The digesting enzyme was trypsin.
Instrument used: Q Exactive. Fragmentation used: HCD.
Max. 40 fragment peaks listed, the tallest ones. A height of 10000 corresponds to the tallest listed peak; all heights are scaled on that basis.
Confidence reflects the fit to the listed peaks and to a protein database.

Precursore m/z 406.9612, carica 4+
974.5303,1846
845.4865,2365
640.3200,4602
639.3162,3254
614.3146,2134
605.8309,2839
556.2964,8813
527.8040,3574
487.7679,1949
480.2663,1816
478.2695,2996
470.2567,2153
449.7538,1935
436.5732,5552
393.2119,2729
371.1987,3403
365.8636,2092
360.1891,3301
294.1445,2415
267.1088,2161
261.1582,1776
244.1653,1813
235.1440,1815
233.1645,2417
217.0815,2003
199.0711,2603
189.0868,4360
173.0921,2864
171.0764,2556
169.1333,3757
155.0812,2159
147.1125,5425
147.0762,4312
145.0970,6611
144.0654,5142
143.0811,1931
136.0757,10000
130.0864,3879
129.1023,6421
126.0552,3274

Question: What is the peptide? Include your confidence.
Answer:
1. DTTPVHESASRPLSK (0.99)

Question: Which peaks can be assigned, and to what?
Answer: y1-H2O = 129.1023, y1-NH3 = 130.0864, y1 = 147.1125, a2 = 189.0868, b2-H2O = 199.0711, b2 = 217.0815, y10(3+) = 371.1987, y12(3+) = 436.5732, y13(3+) = 470.2567, y9(2+) = 487.7679, y10(2+) = 556.2964, y11(2+) = 605.8309, y8 = 845.4865, y9 = 974.5303

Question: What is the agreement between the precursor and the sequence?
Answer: Error in ppm: -3.7 (calculated m/z 406.9627).

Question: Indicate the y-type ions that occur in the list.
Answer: y1, y8, y9, y10, y11, y12 and y13.